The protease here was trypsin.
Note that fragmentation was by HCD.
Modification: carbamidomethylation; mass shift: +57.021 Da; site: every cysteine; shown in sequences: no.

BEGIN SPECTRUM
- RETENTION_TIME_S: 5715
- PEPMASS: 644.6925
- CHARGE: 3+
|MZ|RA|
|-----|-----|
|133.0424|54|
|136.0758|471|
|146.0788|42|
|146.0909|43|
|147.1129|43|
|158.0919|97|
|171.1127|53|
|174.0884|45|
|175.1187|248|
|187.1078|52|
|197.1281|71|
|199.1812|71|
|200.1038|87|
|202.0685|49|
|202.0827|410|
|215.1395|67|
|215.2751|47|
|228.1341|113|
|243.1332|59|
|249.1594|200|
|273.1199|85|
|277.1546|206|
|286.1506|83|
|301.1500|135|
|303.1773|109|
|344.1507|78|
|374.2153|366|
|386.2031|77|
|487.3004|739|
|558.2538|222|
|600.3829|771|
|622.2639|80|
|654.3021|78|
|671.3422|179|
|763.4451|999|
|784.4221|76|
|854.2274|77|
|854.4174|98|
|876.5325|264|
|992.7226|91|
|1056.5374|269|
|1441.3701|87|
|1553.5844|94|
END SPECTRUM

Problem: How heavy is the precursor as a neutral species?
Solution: Neutral mass: 1931.056 Da; formula: (m/z − 1.00728) × 3.

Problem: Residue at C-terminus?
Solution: Residue: arginine (R).

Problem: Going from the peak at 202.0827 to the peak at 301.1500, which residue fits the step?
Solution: The residue mass of valine (V) is 99.0684, which matches the gap of 99.0673.

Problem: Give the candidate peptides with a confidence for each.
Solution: SNVQEILSNALYLIAQR - high, 99%

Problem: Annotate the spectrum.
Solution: y6 (763.45), y5 (600.38), y4 (487.30), imm(Y) (136.08), b2 (202.08), y3 (374.22), b10 (1056.54), y7 (876.53), y1 (175.12), b5 (558.25), int(LY) (277.15), int(LY-28) (249.16), b6 (671.34), b3 (301.15), int(VQ) (228.13), y2 (303.18), b8-17 (854.42), y1-17 (158.09), int(AQ) (200.10), int(SNA) (273.12), y2-17 (286.15), b6-17 (654.30), int(LSNA) (386.20), b7 (784.42), int(EI-28) (215.14), int(EI) (243.13), a2 (174.09)

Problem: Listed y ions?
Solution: y1, y2, y3, y4, y5, y6 and y7.

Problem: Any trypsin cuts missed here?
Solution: None present.

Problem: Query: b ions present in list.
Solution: b2, b3, b5, b6, b7 and b10.